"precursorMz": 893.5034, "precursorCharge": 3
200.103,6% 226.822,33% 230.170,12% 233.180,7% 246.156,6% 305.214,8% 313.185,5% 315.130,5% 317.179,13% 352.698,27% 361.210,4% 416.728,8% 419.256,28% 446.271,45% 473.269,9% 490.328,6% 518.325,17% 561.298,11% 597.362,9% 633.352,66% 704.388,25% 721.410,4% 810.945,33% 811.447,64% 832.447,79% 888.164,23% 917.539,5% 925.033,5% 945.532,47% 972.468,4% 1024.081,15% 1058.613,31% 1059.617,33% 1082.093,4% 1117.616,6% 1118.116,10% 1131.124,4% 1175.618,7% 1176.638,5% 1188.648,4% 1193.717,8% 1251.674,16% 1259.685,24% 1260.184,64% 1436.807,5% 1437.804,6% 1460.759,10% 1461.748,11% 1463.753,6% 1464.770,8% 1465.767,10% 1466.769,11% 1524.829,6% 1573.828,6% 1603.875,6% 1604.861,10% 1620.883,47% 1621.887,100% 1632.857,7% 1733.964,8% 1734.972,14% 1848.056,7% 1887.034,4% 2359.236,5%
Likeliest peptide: [+304.2071]-NVDAQLLPSNESLK[+304.2071]DTVAR 0.99
Molecular formula: C103[13C]14H198N28[15N]4O38; Intensity explained: 54%; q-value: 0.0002; Protein match: 2,3-bisphosphoglycerate-dependent phosphoglycerate mutase (gpmA, Q6MJP3); Location: 140-158; Organism: Bdellovibrio bacteriovorus; Neutral mass: 2677.488 Da; Order taken from the database: P8-S9, N10-E11, S12-K14, T16-V17, A18-R19
Annotation: 832.447: b5 | 633.352: b3 | 811.447: y12^2+ iso1 | 945.532: b6 | 1620.883: y12 | 446.271: y4 | 1059.617: b7 iso1 | 810.945: y12^2+ | 1058.613: b7 | 419.256: b1 | 704.388: b4 | 518.325: b2 | 1734.972: y13 iso1 | 561.298: y5 | 597.362: y8^2+ | 1193.717: y8 | 1733.964: y13 | 305.214: intact tag | 490.328: a2 | 200.103: int(AQ) | 1437.804: y10 iso1 | 246.156: y2 | 917.539: a6 | 1436.807: y10 | 315.130: int(DAQ) | 313.185: int(AQL)

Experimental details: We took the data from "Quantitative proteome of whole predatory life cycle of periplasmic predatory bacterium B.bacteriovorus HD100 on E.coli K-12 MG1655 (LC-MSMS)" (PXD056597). Organism: Bdellovibrio bacteriovorus HD100. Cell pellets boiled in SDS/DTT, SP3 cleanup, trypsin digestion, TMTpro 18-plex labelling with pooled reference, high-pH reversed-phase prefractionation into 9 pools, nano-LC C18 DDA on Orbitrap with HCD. The digestion used trypsin. Instrument | Orbitrap Fusion Lumos.